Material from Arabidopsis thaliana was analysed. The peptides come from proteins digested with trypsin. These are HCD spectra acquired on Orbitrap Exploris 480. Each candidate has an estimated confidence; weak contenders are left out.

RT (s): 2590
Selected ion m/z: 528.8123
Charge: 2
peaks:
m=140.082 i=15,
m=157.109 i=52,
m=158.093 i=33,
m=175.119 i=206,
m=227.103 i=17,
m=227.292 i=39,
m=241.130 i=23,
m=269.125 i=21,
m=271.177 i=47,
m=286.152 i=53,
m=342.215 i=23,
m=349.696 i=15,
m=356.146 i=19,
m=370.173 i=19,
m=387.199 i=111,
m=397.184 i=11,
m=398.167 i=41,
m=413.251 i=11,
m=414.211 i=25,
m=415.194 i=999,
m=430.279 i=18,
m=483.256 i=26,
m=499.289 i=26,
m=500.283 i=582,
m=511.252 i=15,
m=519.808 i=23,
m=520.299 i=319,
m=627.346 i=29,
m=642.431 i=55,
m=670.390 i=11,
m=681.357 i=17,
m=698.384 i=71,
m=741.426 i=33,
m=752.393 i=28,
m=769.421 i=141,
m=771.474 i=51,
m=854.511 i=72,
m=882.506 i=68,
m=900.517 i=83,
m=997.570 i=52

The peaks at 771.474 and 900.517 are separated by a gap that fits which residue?
The observed gap, 129.043, agrees with the residue mass of glutamate (E), 129.043.

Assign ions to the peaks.
b3 415.19, prec-NH3++ 520.30, y1 175.12, b7 769.42, a3 387.20, y8 900.52, a8 854.51, b6 698.38, b8 882.51, y6 642.43, b2 286.15, y1-H2O 157.11, y7 771.47, y2-NH3 271.18, b3-NH3 398.17, y1-NH3 158.09, a7 741.43, b5 627.35, b7-NH3 752.39, y3-NH3 342.22, prec-H2O++ 519.81, b2-NH3 269.13, y4 430.28, b6-NH3 681.36, b6++ 349.70, b4-NH3 511.25, b3-H2O 397.18, a6 670.39, y4-NH3 413.25

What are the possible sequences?
REELVAAIR (confidence 99%)

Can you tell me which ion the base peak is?
m/z 415.194 is due to b3, that is, the first 3 residues (REE), charge 1+.

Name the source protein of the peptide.
Acetyl-CoA carboxylase 1 (ACC1, Q38970), residues 2242 to 2250; number of other genes with the same peptide: 3.

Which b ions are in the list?
b2, b3, b5, b6, b7 and b8.